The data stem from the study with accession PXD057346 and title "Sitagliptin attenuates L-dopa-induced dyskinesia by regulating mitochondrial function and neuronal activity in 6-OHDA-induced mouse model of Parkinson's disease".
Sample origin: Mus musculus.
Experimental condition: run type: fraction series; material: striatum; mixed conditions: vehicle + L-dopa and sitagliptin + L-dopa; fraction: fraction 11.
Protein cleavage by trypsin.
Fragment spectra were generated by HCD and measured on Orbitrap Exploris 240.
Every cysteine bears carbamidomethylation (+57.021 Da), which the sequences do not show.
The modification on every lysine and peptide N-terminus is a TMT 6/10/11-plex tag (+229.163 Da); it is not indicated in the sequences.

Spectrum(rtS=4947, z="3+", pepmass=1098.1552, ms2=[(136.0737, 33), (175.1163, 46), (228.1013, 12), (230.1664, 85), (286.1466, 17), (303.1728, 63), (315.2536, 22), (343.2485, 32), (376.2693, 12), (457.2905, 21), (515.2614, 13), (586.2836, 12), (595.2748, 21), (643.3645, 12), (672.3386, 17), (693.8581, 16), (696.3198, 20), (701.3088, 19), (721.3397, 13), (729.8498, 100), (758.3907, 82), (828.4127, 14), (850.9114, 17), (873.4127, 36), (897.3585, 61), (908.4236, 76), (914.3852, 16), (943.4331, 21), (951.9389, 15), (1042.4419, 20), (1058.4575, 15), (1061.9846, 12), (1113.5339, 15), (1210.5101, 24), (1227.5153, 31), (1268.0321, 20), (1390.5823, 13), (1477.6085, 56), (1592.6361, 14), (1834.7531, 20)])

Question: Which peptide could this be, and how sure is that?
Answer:
- LNWDDRTVNDLEDSYGQQW[Dioxidation]TYEQR | high, 90%

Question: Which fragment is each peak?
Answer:
y1	175.1163
y2	303.1728
y4	595.2748
y5	696.3198
y6	914.3852
y7	1042.4419
y9	1227.5153
y10	1390.5823
y11	1477.6085
y12	1592.6361
y14	1834.7531
y19²⁺	1210.5101
y20²⁺	1268.0321
b1	343.2485
b2	457.2905
b3	643.3645
b4	758.3907
b5	873.4127
b6²⁺	515.2614
b9²⁺	672.3386
b10²⁺	729.8498
b12²⁺	850.9114
b13²⁺	908.4236
b14²⁺	951.9389
b16²⁺	1061.9846
y2-NH3	286.1466
y6-NH3	897.3585
b7-NH3	1113.5339
b10-NH3²⁺	721.3397
b14-NH3²⁺	943.4331
a1	315.2536
Y immonium	136.0737
intact tag	230.1664

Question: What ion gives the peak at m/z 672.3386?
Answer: The ion at m/z 672.3386 is b9²⁺, corresponding to the first 9 residues (LNWDDRTVN), charge 2+.

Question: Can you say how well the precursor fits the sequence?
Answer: The m/z calculates to 1098.1709, so the error is -14.3 ppm.